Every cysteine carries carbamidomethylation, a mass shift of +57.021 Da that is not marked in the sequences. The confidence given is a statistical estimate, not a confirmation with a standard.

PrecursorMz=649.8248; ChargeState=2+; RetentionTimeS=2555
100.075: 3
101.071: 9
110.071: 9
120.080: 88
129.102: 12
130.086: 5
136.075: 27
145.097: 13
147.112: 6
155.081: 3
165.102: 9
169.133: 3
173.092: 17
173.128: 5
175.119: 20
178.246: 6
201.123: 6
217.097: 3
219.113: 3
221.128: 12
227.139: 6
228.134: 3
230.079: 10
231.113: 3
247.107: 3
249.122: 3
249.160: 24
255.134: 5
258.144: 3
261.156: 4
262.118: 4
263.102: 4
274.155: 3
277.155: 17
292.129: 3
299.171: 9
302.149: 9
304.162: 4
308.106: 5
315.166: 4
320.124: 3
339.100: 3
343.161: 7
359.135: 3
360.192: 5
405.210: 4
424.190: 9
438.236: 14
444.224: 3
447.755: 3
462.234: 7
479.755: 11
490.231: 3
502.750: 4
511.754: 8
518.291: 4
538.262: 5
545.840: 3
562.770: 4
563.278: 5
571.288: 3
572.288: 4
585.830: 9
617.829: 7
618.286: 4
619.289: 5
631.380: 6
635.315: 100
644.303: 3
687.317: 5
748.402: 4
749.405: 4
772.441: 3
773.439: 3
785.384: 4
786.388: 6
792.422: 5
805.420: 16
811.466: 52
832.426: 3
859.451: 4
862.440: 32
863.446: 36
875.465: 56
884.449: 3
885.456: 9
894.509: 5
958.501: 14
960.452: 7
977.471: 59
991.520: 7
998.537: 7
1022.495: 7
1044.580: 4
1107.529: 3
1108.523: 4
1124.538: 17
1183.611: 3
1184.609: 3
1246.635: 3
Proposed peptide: LYM(+15.99)PM(+15.99)LITER
P(correct): 0.98
Mods: oxidation on M3 and oxidation on M5
Molecular formula: C57H95N13O17S2
Calculated monoisotopic mass: 1297.6410 Da
Explained intensity: 30%
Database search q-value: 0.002
Precursor neutral mass: 1297.635 Da
Order not fixed by the main ion series: L1-Y2, P4-M5
Assigned peaks: y7 = 875.465; y7-CH4SO = 811.466; imm Y = 136.075; a2 = 249.160; y1 = 175.119; b9 = 1124.538; b2 = 277.155; y7^2 = 438.236; y8-CH4SO = 958.501; y8-CH4SO^2 = 479.755; b3 = 424.190; y8^2 = 511.754; y8 = 1022.495; prec-CH4SO^2 = 617.829; y5 = 631.380; b3-CH4SO = 360.192; y4 = 518.291; y2 = 304.162; y8-H2O^2 = 502.750; y3 = 405.210

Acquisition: Sample organism: Prevotella intermedia ATCC 25611 = DSM 20706. Sample details: strain: ATCC 25611. The enzyme used for digestion was trypsin. Acquisition instrument: Orbitrap Fusion Lumos.